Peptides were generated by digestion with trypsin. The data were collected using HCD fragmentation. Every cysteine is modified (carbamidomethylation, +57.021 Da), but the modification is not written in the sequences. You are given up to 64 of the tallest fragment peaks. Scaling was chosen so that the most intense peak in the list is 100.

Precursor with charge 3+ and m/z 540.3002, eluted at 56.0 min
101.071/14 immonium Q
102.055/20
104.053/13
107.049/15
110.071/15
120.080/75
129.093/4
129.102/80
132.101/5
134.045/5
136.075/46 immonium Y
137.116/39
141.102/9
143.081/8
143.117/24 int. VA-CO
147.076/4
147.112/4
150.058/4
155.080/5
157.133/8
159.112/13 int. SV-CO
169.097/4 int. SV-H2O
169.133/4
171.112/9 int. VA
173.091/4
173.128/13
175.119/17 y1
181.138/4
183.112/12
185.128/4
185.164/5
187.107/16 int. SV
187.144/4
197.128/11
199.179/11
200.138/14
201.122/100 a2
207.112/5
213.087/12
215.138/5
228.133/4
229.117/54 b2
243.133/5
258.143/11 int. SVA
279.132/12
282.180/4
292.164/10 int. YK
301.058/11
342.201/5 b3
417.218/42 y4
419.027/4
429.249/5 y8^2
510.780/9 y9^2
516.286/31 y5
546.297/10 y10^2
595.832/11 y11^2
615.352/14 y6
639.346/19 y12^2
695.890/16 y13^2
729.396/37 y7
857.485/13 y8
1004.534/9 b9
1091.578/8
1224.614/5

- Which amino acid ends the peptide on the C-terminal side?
  The residue is arginine (R).

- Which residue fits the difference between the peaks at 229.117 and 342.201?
  It works out to 113.084, which fits leucine or isoleucine (L/I) (residue mass 113.084).

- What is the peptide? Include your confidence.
  1) N[Deamidated]LLSVAYKNVVGGQR [secure, 99%]

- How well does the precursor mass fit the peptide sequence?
  The deviation from the calculated m/z of 540.3019 is -3.1 ppm.

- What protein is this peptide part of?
  14-3-3 protein sigma (SFN, P31947), residues 42 to 56.